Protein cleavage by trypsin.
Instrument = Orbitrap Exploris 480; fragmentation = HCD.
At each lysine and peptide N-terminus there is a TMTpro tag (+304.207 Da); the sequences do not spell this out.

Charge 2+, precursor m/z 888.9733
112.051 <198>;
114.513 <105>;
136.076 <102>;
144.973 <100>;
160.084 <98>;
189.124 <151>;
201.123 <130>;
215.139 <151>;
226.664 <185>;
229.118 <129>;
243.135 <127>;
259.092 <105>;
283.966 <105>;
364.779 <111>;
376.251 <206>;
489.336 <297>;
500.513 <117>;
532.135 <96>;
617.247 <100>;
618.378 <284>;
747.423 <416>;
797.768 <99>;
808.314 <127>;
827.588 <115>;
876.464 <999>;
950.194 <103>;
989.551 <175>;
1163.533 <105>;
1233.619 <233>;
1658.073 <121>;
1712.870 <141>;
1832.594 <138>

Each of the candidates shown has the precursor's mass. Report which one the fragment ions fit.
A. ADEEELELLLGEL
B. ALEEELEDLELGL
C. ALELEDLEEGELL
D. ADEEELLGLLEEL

Choose B, ALEEELEDLELGL.

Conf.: 99%
Fragment ions: y2 at 189.124 | internal DL-CO at 201.123 | internal LE-CO at 215.139 | internal DL at 229.118 | internal LE at 243.135 | internal EE at 259.092 | b1 at 376.251 | b2 at 489.336 | b3 at 618.378 | b4 at 747.423 | b5 at 876.464 | b6 at 989.551 | b8 at 1233.619